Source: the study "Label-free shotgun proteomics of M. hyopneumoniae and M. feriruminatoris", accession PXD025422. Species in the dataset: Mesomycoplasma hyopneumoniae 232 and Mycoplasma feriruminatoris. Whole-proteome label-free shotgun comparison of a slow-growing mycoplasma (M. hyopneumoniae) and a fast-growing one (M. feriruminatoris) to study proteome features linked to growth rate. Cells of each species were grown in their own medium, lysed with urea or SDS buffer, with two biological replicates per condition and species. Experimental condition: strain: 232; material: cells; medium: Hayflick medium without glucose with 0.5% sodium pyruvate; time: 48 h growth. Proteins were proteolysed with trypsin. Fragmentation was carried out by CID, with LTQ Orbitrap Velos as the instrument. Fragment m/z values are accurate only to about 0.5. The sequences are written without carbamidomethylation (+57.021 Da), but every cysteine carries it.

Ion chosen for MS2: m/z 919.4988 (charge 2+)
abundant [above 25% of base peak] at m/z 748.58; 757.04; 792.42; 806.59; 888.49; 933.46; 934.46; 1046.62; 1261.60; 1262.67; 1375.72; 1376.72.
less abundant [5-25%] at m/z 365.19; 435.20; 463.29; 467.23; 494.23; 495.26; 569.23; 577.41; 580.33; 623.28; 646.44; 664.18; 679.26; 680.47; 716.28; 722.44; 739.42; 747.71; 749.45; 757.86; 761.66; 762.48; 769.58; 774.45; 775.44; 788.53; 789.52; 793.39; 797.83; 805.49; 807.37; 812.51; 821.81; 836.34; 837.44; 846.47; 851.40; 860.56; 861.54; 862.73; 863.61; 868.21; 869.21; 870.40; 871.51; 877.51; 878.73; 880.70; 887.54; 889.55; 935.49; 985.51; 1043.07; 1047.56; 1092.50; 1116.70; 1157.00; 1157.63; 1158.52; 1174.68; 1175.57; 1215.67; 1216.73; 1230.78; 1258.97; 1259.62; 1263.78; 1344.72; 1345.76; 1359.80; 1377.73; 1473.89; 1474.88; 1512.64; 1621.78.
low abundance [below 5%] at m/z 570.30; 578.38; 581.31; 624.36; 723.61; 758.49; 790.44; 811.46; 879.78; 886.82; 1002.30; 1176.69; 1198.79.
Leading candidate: LLVHNSQLPNVEEFAK
Conf.: high, 99%
Runners-up: -
PTMs: none
Monoisotopic mass: 1836.9734 Da
Error: +5.2 ppm
Backbone bonds with an ion: 12 of 15
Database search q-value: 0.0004
Protein match: Uncharacterized protein (mhp385, Q600R9)
Residues: 541-556
Taxon: Mesomycoplasma hyopneumoniae
Fragment ions: y13 2+ at 757.04, y8 at 933.46, y11 at 1261.60, y12 at 1375.72, y8 isotope at 934.46, b8-NH3 at 888.49, y14 2+ at 806.59, y9 at 1046.62, y12 isotope at 1376.72, b7 at 792.42, y11 isotope at 1262.67, y9 isotope at 1047.56, y5 at 623.28, b5 at 577.41, b8-H2O at 887.54, b7 isotope at 793.39, b7-NH3 at 775.44, y4 at 494.23, b12 at 1344.72, a8 at 877.51, b8-NH3 isotope at 889.55, b12 isotope at 1345.76, y10 at 1174.68, b4 at 463.29, y7 at 836.34, y10-NH3 at 1157.63, b11 at 1215.67, b7-H2O at 774.45, b10 at 1116.70, a4 at 435.20, y10-NH3 isotope at 1158.52, b11 isotope at 1216.73, y3 at 365.19, b9-NH3 at 985.51, y6 at 722.44, y13 at 1512.64, b13 isotope at 1474.88, y8 2+ at 467.23, b13 at 1473.89, b6-H2O at 646.44, y5 isotope at 624.36, b5 isotope at 578.38